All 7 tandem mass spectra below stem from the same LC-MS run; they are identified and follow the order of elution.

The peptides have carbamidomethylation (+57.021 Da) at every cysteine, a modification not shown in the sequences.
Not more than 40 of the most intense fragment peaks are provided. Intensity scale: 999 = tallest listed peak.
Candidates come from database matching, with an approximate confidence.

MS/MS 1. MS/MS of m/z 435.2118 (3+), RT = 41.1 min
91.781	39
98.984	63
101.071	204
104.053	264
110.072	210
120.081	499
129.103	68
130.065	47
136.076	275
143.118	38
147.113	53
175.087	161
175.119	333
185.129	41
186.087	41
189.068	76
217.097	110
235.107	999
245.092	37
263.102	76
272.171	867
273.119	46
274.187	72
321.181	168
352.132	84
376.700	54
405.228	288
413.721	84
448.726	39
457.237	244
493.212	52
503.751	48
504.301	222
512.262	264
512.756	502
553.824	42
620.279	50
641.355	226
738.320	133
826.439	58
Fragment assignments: 101.07: immonium Q; 104.05: immonium M; 110.07: immonium H; 120.08: immonium F; 175.12: y1+; 186.09: int. GQ; 235.11: a2+; 245.09: b2-H2O+; 263.10: b2+; 273.12: int. QSG; 274.19: y2+; 321.18: y5++; 376.70: y6-NH3++; 405.23: y3+; 413.72: y7++; 448.73: y8-NH3++; 457.24: y8++; 504.30: y4+; 512.26: y9-H2O++; 512.76: y9-NH3++; 641.36: y5+; 826.44: y7+
Leading candidate: DFQSGQHVMVR 0.99

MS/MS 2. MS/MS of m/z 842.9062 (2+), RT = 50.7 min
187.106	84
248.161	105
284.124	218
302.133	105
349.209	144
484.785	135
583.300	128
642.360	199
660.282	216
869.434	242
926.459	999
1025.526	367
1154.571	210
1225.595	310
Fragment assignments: 187.11: int. SV; 248.16: y2+; 284.12: b3-H2O+; 302.13: b3+; 349.21: y3+; 583.30: y5+; 660.28: b7+; 869.43: y8+; 926.46: y9+; 1025.53: y10+; 1154.57: y11+; 1225.60: y12+
Leading candidate: DSVSAAEVGTGQYATTK 0.99

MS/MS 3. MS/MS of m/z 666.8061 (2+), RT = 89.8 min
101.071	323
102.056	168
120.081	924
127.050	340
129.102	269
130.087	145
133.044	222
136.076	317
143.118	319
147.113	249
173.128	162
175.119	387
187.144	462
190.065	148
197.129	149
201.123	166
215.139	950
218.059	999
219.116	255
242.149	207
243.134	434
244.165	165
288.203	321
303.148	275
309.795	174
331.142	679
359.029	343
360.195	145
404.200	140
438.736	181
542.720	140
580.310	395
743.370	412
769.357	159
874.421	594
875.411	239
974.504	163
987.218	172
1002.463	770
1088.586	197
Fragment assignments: 101.07: immonium Q; 102.06: immonium E; 133.04: a1+; 136.08: immonium Y; 175.12: y1+; 190.07: a2+; 215.14: int. EL-CO; 218.06: b2+; 242.15: int. IQ; 243.13: int. EL; 288.20: y2+; 303.15: a3+; 331.14: b3+; 580.31: y4+; 743.37: y5+; 874.42: y6+; 1002.46: y7+
Leading candidate: CGIQMYYELR 0.99

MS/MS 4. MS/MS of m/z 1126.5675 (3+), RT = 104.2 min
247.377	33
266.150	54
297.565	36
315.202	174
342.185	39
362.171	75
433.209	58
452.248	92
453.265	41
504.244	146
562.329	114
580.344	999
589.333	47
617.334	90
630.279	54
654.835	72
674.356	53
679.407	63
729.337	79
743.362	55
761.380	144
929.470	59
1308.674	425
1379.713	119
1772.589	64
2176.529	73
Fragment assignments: 266.15: int. PAP; 315.20: y3+; 362.17: b3+; 433.21: b4+; 504.24: b5+; 580.34: y6+; 589.33: a6+; 617.33: b6+; 654.84: y14++; 674.36: b7+; 679.41: y7+; 743.36: b8-H2O+; 761.38: b8+; 929.47: b10+; 1308.67: y14+; 1379.71: y15+
Leading candidate: DVFAALGSPAPATGASGQASELAPSTADSAVPPAPAK 0.90

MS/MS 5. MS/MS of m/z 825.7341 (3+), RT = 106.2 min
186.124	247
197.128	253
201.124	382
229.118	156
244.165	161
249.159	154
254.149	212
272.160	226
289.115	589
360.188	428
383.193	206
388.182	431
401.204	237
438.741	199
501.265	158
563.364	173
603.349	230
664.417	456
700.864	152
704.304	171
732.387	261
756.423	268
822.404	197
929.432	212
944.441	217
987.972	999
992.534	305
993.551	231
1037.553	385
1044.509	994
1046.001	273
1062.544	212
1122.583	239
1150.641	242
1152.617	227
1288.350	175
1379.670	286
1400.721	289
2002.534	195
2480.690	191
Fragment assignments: 201.12: int. LS; 289.12: b3+; 360.19: a4+; 388.18: b4+; 501.27: b5+; 563.36: y4+; 664.42: y5+; 700.86: y11++; 822.40: y13++; 944.44: y15++; 987.97: y16++; 1037.55: y8+; 1044.51: y17++; 1150.64: y9+; 1400.72: y11+
Leading candidate: SSNVLSEDQDSYLCNVTLFRK 0.99

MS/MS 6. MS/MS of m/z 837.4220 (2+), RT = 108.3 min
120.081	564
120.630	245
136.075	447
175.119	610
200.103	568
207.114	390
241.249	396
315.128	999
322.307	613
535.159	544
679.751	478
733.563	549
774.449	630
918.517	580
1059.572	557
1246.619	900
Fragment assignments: 175.12: y1+; 200.10: b2+; 315.13: b3+; 774.45: y7+; 1246.62: y11+
Leading candidate: AQDLDDLENTVATLR 0.90

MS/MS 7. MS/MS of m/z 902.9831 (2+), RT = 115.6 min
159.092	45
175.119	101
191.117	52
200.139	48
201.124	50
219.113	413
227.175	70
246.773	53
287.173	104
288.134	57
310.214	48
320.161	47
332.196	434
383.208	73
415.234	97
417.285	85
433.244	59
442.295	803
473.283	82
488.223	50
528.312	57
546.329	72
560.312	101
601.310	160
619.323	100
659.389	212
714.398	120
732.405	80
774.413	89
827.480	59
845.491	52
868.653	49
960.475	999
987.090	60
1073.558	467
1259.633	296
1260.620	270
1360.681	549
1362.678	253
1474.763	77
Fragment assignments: 159.09: immonium W; 175.12: y1+; 191.12: a2+; 219.11: b2+; 227.18: int. LI; 288.13: int. TW; 332.20: b3+; 473.28: y4+; 528.31: b5-H2O+; 546.33: b5+; 560.31: y5+; 659.39: y6+; 714.40: b6-H2O+; 732.41: b6+; 774.41: y7+; 827.48: b7-H2O+; 845.49: b7+; 960.48: y9+; 1073.56: y10+; 1259.63: y11+; 1360.68: y12+
Leading candidate: FALITWIGEDVSGLQR 0.99

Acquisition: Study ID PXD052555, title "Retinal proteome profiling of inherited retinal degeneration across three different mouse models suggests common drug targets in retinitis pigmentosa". Taxonomy: Mus musculus. The sample: material: retina; genotype: wild type; health: healthy; time: postnatal day 38; setting: dark rearing to postnatal day 28, then cyclic light rearing for 9 days; sex: male. Protease: trypsin. Acquired on Q Exactive with HCD.